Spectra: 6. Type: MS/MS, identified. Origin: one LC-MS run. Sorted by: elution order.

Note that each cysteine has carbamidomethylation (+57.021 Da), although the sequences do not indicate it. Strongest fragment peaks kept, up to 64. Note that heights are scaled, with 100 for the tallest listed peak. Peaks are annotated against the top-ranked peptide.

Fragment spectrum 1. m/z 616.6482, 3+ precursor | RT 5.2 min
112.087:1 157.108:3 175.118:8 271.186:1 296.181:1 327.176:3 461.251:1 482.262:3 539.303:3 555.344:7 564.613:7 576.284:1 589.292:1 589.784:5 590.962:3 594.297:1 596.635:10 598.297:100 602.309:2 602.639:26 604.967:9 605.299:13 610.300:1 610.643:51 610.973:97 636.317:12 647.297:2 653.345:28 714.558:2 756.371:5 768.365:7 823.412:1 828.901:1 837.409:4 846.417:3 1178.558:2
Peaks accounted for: 175.118 (y1); 756.371 (y7); 598.297 (y11 2+); 768.365 (y14 2+); 846.417 (y15 2+); 564.613 (y15 3+); 157.108 (b2 2+); 653.345 (b5); 327.176 (b5 2+); 482.262 (b8 2+); 837.409 (b15 2+); 1178.558 (y11-NH3); 589.292 (y11-H2O 2+); 589.784 (y11-NH3 2+); 647.297 (y12-NH3 2+); 296.181 (b2-NH3); 636.317 (b5-NH3); 828.901 (b15-NH3 2+); 610.643 (precursor-H2O 3+); 610.973 (precursor-NH3 3+); 112.087 (imm. R-NH3)
Interpretation: RRPQDGPREHQTGSAR - probable
Species: Homo sapiens
Residues the ladder does not order: P3-D5, G6-R8, H10-A15

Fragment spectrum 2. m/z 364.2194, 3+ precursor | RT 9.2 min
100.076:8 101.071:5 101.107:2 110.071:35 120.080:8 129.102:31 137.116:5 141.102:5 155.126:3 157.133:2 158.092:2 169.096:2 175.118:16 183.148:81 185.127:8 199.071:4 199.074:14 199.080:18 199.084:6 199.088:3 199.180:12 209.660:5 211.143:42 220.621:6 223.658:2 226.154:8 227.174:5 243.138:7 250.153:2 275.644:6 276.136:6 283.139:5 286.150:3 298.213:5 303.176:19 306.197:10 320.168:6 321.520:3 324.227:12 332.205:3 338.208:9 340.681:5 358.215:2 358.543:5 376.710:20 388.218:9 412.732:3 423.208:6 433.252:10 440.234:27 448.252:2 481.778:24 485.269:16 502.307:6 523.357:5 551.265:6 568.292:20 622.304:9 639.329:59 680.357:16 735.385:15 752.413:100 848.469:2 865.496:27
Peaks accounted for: 175.118 (y1); 303.176 (y2); 440.234 (y3); 220.621 (y3 2+); 568.292 (y4); 639.329 (y5); 320.168 (y5 2+); 752.413 (y6); 376.710 (y6 2+); 865.496 (y7); 433.252 (y7 2+); 481.778 (y8 2+); 321.520 (y8 3+); 226.154 (b2); 523.357 (b5); 158.092 (y1-NH3); 286.150 (y2-NH3); 423.208 (y3-NH3); 551.265 (y4-NH3); 276.136 (y4-NH3 2+); 622.304 (y5-NH3); 735.385 (y6-NH3); 848.469 (y7-NH3); 101.107 (a1); 358.215 (precursor-H2O 3+); 358.543 (precursor-NH3 3+); 157.133 (internal LA-CO); 183.148 (internal PI-CO); 185.127 (internal LA); 199.180 (internal IL-CO); 211.143 (internal PI); 227.174 (internal IL); 298.213 (internal ILA); 324.227 (internal PIL); 101.071 (imm. Q); 110.071 (imm. H)
Interpretation: KPILAQHQR - secure
Species: Homo sapiens
Residues the ladder does not order: none

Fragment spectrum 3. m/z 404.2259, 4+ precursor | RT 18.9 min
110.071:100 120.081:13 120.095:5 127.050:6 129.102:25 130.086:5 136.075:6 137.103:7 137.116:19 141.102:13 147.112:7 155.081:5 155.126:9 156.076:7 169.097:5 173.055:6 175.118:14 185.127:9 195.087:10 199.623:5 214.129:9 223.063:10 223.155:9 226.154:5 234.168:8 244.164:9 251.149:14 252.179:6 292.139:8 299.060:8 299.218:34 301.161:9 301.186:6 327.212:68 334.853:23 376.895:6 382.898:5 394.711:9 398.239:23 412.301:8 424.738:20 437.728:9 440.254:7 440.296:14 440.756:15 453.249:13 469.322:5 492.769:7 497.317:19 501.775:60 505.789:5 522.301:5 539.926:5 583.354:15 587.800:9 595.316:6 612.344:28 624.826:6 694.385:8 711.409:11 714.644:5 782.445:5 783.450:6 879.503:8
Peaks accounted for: 147.112 (y1); 244.164 (y2); 301.186 (y3); 398.239 (y4); 199.623 (y4 2+); 583.354 (y6); 711.409 (y7); 424.738 (y8 2+); 453.249 (y9 2+); 501.775 (y10 2+); 334.853 (y10 3+); 587.800 (y12 2+); 214.129 (b2); 327.212 (b3); 440.296 (b4); 497.317 (b5); 612.344 (b6); 129.102 (y1-H2O); 130.086 (y1-NH3); 226.154 (y2-H2O); 694.385 (y7-NH3); 595.316 (b6-NH3); 299.218 (a3); 412.301 (a4); 469.322 (a5); 155.081 (internal PG); 173.055 (internal GD); 195.087 (internal GH); 292.139 (internal PGH); 110.071 (imm. H)
Interpretation: RGILGDPGHQGKPGPK - secure
Species: Homo sapiens
Residues the ladder does not order: R1-G2, G11-K12

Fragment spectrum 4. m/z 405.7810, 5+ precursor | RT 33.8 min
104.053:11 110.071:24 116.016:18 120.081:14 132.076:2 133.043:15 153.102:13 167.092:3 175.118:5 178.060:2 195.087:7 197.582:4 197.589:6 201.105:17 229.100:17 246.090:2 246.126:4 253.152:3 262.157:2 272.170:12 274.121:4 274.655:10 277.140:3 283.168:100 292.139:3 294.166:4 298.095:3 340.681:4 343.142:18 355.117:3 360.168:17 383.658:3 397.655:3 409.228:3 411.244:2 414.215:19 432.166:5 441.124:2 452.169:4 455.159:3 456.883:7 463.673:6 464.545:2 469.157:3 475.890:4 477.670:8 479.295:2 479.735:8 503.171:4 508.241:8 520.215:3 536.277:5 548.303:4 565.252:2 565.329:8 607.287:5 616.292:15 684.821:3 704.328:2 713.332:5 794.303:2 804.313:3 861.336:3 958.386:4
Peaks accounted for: 175.118 (y1); 272.170 (y2); 565.329 (y4); 283.168 (y4 2+); 340.681 (y5 2+); 414.215 (y6 2+); 479.735 (y7 2+); 536.277 (y8 2+); 616.292 (y9 2+); 684.821 (y10 2+); 456.883 (y10 3+); 713.332 (y11 2+); 475.890 (y11 3+); 508.241 (y12 3+); 229.100 (b2); 343.142 (b3); 503.171 (b4); 794.303 (b7); 397.655 (b7 2+); 477.670 (b8 2+); 411.244 (y3-NH3); 548.303 (y4-NH3); 274.655 (y4-NH3 2+); 607.287 (y9-H2O 2+); 704.328 (y11-H2O 2+); 469.157 (b8-NH3 2+); 201.105 (a2); 167.092 (internal GH-CO); 195.087 (internal GH); 246.090 (internal MN); 246.126 (internal CL-CO); 274.121 (internal CL); 292.139 (internal PGH); 294.166 (internal HR); 298.095 (internal HC); 355.117 (internal GHC); 452.169 (internal CPGH); 565.252 (internal PGHCL); 104.053 (imm. M); 110.071 (imm. H); 120.081 (imm. F); 133.043 (imm. C(cam))
Interpretation: PMNCPGHCLMFDHRPR - secure
Species: Homo sapiens
Residues the ladder does not order: P1-M2, H13-R14

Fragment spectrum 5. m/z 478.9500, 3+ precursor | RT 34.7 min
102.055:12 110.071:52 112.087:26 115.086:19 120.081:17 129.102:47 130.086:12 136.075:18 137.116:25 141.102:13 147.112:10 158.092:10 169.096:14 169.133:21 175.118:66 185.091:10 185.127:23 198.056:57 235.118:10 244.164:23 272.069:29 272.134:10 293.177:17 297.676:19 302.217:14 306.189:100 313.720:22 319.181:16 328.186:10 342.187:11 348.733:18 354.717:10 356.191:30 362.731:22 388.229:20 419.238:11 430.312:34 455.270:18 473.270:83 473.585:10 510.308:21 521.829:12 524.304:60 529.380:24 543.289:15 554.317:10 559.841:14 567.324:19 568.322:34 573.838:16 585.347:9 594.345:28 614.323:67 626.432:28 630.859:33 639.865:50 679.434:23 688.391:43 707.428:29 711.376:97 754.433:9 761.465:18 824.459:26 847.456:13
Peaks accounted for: 175.118 (y1); 388.229 (y3); 614.323 (y5); 711.376 (y6); 356.191 (y6 2+); 824.459 (y7); 639.865 (y11 2+); 342.187 (b3); 455.270 (b4); 306.189 (b5 2+); 362.731 (b6 2+); 524.304 (b9 2+); 573.838 (b10 2+); 630.859 (b11 2+); 158.092 (y1-NH3); 272.134 (y2-NH3); 594.345 (b5-NH3); 297.676 (b5-NH3 2+); 707.428 (b6-NH3); 473.270 (precursor-NH3 3+); 102.055 (imm. E); 112.087 (imm. R-NH3)
Interpretation: RANIRLPPEVNR - probable
Species: Homo sapiens
Residues the ladder does not order: A2-N3, P8-E9

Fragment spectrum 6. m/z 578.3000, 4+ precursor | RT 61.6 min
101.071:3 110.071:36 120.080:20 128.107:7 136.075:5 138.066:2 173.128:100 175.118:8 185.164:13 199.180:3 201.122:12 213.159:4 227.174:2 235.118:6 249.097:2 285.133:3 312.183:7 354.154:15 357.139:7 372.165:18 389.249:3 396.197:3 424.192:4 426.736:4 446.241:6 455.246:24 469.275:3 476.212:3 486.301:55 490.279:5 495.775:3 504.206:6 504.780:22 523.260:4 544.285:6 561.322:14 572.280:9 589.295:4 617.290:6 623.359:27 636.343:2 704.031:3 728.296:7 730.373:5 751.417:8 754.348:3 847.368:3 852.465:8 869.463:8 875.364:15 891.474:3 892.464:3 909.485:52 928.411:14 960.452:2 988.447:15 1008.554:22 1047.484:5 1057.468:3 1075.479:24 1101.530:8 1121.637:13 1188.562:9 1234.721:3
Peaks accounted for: 175.118 (y1); 389.249 (y3); 486.301 (y4); 623.359 (y5); 312.183 (y5 2+); 751.417 (y6); 852.465 (y7); 426.736 (y7 2+); 909.485 (y8); 455.246 (y8 2+); 1008.554 (y9); 504.780 (y9 2+); 1121.637 (y10); 561.322 (y10 2+); 1234.721 (y11); 869.463 (y16 2+); 201.122 (b2); 572.280 (b5); 928.411 (b9); 1075.479 (b10); 1188.562 (b11); 469.275 (y4-NH3); 891.474 (y8-H2O); 892.464 (y8-NH3); 446.241 (y8-H2O 2+); 495.775 (y9-H2O 2+); 1057.468 (b10-H2O); 173.128 (a2); 544.285 (a5); 1047.484 (a10); 185.164 (internal LV-CO); 199.180 (internal IL-CO); 213.159 (internal LV); 227.174 (internal IL); 235.118 (internal HP); 285.133 (internal FH); 354.154 (internal SFH-H2O); 357.139 (internal PSGD); 372.165 (internal SFH); 424.192 (internal GTQH); 504.206 (internal PSGDF); 617.290 (internal PSGDFI); 101.071 (imm. Q); 110.071 (imm. H); 120.080 (imm. F)
Interpretation: SISFHPSGDFILVGTQHPTLR at M+1 - probable
Species: Homo sapiens
Residues the ladder does not order: S1-I2, S3-H5, P6-D9, T19-L20

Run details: Source species: Homo sapiens. Sample conditions: strain: HEK293; material: cells; method: SILAC labelling; fraction: 04. Cleaved with trypsin. Fragmentation was carried out by HCD.